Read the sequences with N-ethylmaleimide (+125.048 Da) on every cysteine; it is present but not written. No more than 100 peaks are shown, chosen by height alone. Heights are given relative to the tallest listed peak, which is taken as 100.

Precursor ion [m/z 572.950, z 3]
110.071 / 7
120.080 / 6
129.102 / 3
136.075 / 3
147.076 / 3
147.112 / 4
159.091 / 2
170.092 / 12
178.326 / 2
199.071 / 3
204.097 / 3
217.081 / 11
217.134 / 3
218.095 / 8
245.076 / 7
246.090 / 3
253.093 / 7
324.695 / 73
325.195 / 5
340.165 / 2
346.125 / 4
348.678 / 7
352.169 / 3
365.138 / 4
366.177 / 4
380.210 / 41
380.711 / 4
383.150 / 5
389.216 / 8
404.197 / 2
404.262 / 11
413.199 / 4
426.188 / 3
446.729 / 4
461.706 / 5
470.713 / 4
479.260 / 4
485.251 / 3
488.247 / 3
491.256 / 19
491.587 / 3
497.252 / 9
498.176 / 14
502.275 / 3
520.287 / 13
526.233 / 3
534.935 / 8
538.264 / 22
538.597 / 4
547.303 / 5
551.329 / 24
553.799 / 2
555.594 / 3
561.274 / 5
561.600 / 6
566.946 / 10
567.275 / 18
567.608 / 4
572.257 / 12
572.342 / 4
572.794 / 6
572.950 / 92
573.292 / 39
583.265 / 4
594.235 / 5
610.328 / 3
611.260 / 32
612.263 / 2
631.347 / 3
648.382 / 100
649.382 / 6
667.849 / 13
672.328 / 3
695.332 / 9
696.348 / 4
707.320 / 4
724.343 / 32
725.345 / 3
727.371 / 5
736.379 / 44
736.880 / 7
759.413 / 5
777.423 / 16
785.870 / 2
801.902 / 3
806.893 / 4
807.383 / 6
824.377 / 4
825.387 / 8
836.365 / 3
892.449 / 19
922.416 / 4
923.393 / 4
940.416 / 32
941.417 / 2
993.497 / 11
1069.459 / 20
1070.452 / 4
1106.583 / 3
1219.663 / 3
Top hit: NMHDLLTDEPFTRK (near certain, 99%)
Modified residues: none
Explained intensity: 81%
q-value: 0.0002
Measured neutral mass: 1715.828 Da
Fragment matches: 648.38 y5; 572.95 precursor^3+; 324.70 y5^2+; 736.38 y12^2+; 380.21 y6-H2O^2+; 611.26 b5; 724.34 b6; 940.42 b8; 551.33 y4; 1069.46 b9; 491.26 y12^3+; 892.45 y7; 567.28 precursor-NH3^3+; 777.42 y6; 498.18 b4; 667.85 y11^2+; 993.50 y8; 404.26 y3; 217.08 internal-TD; 566.95 precursor-H2O^3+; 497.25 y8^2+; 389.22 y6^2+; 218.10 a2; 534.94 y13^3+; 825.39 b7; 736.88 y12^2+ isotope; 245.08 internal-DE; 253.09 internal-HD; 110.07 imm. H; 120.08 imm. F; 807.38 b7-H2O; 649.38 y5 isotope; 325.20 y5^2+ isotope; 759.41 y6-H2O; 461.71 b8-H2O^2+; 383.15 b3; 727.37 y12-H2O^2+; 594.24 b5-NH3; 470.71 b8^2+; 922.42 b8-H2O; 923.39 b8-NH3; 696.35 a6; 346.13 internal-TDE; 567.61 precursor-NH3^3+ isotope; 366.18 internal-HDL; 446.73 y7^2+; 147.11 y1; 479.26 internal-HDLL; 380.71 y6-H2O^2+ isotope; 707.32 b6-NH3; 413.20 b7^2+; 365.14 b3-H2O; 583.27 a5; 246.09 b2; 488.25 y8-H2O^2+; 526.23 b9-H2O^2+; 725.35 b6 isotope; 129.10 y1-H2O; 1219.66 y10; 491.59 y12^3+ isotope; 801.90 y13^2+; 199.07 internal-TD-H2O; 1106.58 y9; 502.28 internal-PFTR; 785.87 b13^2+; 941.42 b8 isotope; 553.80 y9^2+; 612.26 b5 isotope; 404.20 b7-H2O^2+

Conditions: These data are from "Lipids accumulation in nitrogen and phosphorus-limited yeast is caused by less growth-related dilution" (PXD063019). Organisms in this study: Yarrowia lipolytica and Rhodotorula toruloides. Digestion of the proteins employed trypsin. Fragmentation technique: HCD.